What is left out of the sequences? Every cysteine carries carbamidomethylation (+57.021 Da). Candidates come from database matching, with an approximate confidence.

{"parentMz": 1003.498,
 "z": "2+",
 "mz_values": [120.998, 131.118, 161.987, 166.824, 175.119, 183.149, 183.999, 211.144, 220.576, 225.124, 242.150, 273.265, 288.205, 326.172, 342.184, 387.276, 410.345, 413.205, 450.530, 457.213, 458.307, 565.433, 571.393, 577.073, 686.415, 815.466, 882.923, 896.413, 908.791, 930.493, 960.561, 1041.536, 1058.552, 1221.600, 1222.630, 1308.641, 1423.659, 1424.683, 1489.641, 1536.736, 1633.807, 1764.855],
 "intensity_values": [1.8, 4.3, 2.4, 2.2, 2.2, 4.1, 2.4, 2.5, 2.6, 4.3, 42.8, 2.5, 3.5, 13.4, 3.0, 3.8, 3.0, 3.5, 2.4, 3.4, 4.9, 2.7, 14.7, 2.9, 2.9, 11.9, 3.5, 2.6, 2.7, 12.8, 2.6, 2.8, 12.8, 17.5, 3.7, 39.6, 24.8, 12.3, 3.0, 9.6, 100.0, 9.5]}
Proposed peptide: LQMPLDSYQDEDLAVLR (99%)
Formula: C87H140N22O30S
Monoisotopic mass: 2004.9826 Da
Explained intensity: 86%
Measured neutral mass: 2004.981 Da
Ion assignments: y14 1633.807 | b2 242.150 | y11 1308.641 | y12 1423.659 | y10 1221.600 | y5 571.393 | int(PLD) 326.172 | y9 1058.552 | y8 930.493 | y7 815.466 | y13 1536.736 | y15 1764.855 | y4 458.307 | b2-17 225.124 | int(PL-28) 183.149 | y3 387.276 | y15(2+) 882.923 | int(PLDS) 413.205 | y2 288.205 | int(MPLD) 457.213 | int(MPL) 342.184 | y6 686.415 | y9-17 1041.536 | int(PL) 211.144 | y1 175.119

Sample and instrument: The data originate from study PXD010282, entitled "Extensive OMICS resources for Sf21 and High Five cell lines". The study covers Spodoptera frugiperda and Trichoplusia ni. Sample conditions: strain: High Five; material: cells; extract: tryptic peptides, high pH reversed-phase prefractionated; method: MaxQuant Andromeda peak list, HCD FTMS. The digest was prepared with trypsin. Charge deconvolution was applied to those fragments whose charge was readable.